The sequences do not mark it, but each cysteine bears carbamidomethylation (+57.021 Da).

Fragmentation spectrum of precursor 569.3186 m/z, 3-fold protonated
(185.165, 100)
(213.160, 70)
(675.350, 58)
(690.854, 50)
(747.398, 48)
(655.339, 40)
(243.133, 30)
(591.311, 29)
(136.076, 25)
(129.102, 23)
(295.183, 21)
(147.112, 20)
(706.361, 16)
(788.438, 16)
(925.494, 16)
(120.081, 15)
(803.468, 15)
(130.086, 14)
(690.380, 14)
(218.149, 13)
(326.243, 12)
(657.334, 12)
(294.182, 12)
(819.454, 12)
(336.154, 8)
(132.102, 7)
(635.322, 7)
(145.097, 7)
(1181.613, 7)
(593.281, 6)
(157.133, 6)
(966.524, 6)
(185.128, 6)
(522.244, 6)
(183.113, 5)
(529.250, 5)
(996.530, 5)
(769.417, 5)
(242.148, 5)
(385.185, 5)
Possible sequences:
1. VIIAGAGGAAHLPGMTAAK - very high, 99%
Modifications: none | Elemental formula: C75H128N22O21S | Theoretical neutral mass: 1704.9345 Da | Precursor mass error: -0.3 ppm | Backbone bonds with an ion: 11 of 18 | Protein match: N5-carboxyaminoimidazole ribonucleotide mutase (purE, P12044) | Position in protein: 60-78 | Taxon: Bacillus subtilis | Order not fixed by the main ion series: V1-I2, G5-A6, G7-A9, P13-T16
Matched peaks: 129.10 -> y1-H2O+ | 130.09 -> y1-NH3+ | 145.10 -> y3++ | 147.11 -> y1+ | 157.13 -> int. IA-CO | 185.13 -> int. IA | 185.17 -> a2+ | 213.16 -> b2+ | 218.15 -> y2+ | 242.15 -> int. IAG | 326.24 -> b3+ | 591.31 -> y13++ | 655.34 -> y15++ | 657.33 -> y7-H2O+ | 675.35 -> y7+ | 690.85 -> y16++ | 747.40 -> y17++ | 788.44 -> y8+ | 925.49 -> y9+ | 996.53 -> y10+ | 1181.61 -> y13+

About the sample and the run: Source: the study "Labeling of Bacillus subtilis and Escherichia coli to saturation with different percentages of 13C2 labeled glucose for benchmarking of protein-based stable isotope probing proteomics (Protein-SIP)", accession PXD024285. Species listed for the study: Escherichia coli and Bacillus subtilis subsp. subtilis 6051-HGW. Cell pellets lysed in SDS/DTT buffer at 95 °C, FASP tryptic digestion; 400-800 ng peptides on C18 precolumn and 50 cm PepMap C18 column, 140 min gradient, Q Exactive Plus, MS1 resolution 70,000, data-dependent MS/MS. Sample conditions: strain: ATCC 6051; material: cells; medium: Bacillus minimal medium with glucose; treatment: glucose-2-13C labeling; dose: 0% 13C2 glucose (natural abundance). Protease: trypsin. Fragmentation: HCD; instrument: Q Exactive Plus.